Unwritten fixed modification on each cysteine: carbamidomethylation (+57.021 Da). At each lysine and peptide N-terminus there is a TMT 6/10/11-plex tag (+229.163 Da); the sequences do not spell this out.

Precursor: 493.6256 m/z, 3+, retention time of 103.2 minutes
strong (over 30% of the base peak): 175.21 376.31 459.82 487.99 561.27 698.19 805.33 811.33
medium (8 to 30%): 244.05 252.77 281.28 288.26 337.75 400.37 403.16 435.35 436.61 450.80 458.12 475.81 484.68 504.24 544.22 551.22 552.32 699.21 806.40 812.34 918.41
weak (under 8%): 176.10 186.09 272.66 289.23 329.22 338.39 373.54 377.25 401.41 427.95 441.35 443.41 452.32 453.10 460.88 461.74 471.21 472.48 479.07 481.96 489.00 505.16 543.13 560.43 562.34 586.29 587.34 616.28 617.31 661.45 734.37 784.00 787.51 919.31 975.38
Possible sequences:
#1 FLEDALGQK, 99%
Chemical formula: C62[13C]8H113N13[15N]2O19; Intensity explained: 44%; Backbone bonds with an ion: 5 of 8; Neutral mass: 1477.855 Da
Labelled peaks:
| m/z | ion |
|---|---|
| 252.77 | y2^2 |
| 281.28 | y3^2 |
| 337.75 | y4^2 |
| 376.31 | y1 |
| 403.16 | b5^2 |
| 450.80 | b6-H2O^2 |
| 459.82 | b6^2 |
| 504.24 | y2 |
| 505.16 | y2 M+1 |
| 544.22 | y3-NH3 |
| 561.27 | y3 |
| 562.34 | y3 M+1 |
| 734.37 | b4 |
| 805.33 | b5 |
| 806.40 | b5 M+1 |
| 918.41 | b6 |
| 919.31 | b6 M+1 |
| 975.38 | b7 |

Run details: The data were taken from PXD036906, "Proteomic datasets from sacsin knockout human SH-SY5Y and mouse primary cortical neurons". The material is from Mus musculus. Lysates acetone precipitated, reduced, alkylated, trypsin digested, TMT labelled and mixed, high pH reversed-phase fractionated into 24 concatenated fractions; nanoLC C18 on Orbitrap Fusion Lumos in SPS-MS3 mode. Protease used: trypsin. MS2 fragmentation method: CID. The fragment scans are low resolution (about ±0.5 m/z).